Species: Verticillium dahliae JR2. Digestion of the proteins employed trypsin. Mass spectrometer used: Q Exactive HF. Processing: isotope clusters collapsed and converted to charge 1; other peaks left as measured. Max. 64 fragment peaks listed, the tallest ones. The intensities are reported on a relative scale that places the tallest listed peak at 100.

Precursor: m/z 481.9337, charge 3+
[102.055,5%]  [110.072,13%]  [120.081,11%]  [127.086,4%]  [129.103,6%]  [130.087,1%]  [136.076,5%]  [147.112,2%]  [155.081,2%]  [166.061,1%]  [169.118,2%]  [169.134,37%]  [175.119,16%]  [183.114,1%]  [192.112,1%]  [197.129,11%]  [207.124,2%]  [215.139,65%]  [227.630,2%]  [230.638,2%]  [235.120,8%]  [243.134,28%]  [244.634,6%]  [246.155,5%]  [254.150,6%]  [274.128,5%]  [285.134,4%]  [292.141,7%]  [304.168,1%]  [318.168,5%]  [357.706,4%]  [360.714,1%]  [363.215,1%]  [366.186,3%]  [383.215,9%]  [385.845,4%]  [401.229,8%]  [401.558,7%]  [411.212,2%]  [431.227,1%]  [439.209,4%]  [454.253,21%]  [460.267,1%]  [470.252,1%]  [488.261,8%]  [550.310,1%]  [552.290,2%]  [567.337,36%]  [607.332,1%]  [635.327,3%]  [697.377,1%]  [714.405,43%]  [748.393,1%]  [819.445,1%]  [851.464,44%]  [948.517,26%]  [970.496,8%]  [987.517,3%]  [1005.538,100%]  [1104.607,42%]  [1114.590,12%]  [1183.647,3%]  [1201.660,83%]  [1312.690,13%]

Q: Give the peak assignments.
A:
175.12: y1
246.16: y2
383.22: y3
192.11: y3++
454.25: y4
227.63: y4++
567.34: y5
714.41: y6
357.71: y6++
851.46: y7
948.52: y8
1005.54: y9
1104.61: y10
1201.66: y11
243.13: b2
366.19: y3-NH3
550.31: y5-NH3
697.38: y6-NH3
1312.69: y12-H2O
215.14: a2
127.09: internal-GP-CO
155.08: internal-GP
169.13: internal-PV-CO
197.13: internal-PV
207.12: internal-PH-CO
235.12: internal-PH
254.15: internal-PVG
285.13: internal-HF
292.14: internal-GPH
439.21: internal-GPHF
488.26: internal-PVGPH
635.33: internal-PVGPHF
102.06: immonium E
110.07: immonium H
120.08: immonium F

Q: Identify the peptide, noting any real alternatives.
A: IEPVGPHFLAHAR (0.99)

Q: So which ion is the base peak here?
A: m/z 1005.538 is y9: the last 9 residues (GPHFLAHAR), charge 1+.

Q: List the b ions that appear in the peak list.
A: b2.